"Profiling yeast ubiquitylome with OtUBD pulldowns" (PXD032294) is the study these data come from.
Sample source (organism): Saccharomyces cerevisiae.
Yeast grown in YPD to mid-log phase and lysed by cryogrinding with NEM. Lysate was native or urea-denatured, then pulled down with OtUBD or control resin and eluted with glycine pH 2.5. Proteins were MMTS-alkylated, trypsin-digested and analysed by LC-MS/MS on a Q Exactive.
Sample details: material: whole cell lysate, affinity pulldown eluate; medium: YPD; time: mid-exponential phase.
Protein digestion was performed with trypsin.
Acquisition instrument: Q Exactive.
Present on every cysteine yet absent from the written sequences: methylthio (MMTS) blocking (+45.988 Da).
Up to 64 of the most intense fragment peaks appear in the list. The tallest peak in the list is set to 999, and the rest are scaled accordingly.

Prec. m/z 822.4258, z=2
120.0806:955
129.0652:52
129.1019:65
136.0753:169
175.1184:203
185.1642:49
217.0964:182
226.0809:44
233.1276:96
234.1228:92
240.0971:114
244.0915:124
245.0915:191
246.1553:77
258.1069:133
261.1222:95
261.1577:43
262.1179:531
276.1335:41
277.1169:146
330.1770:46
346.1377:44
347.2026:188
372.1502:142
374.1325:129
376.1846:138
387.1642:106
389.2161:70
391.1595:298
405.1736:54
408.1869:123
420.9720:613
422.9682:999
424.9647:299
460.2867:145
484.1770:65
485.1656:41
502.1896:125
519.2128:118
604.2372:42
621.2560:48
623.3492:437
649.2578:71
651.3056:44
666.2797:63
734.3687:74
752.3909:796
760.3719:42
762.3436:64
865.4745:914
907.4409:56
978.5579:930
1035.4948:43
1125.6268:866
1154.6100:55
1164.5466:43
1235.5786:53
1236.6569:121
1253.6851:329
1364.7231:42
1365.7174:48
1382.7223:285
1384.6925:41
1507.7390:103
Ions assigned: 175.1184 [y1], 246.1553 [y2], 347.2026 [y3], 460.2867 [y4], 623.3492 [y5], 752.3909 [y6], 865.4745 [y7], 978.5579 [y8], 1125.6268 [y9], 1253.6851 [y10], 1382.7223 [y11], 262.1179 [b2], 391.1595 [b3], 519.2128 [b4], 666.2797 [b5], 330.1770 [y3-NH3], 1236.6569 [y10-NH3], 1364.7231 [y11-H2O], 245.0915 [b2-NH3], 374.1325 [b3-NH3], 502.1896 [b4-NH3], 649.2578 [b5-NH3], 762.3436 [b6-NH3], 234.1228 [a2], 226.0809 [NE-H2O internal], 240.0971 [EQ-H2O internal], 244.0915 [NE internal], 258.1069 [EQ internal], 261.1577 [FL internal], 276.1335 [QF internal], 372.1502 [NEQ internal], 387.1642 [EQF-H2O internal], 389.2161 [QFL internal], 405.1736 [EQF internal], 120.0806 [imm F], 136.0753 [imm Y], 1365.7174 [y11-H2O isotope]
Interpretation: FNEQFLIEYLTAR, 99%
Modifications: none
Formula: C77H114N18O22
Calculated monoisotopic mass: 1642.8355 Da
Precursor mass error: +0.9 ppm
Share of listed intensity explained: 71%
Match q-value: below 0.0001
Source protein: Protein ECM21 (ECM21, P38167)
Observed mass: 1642.837 Da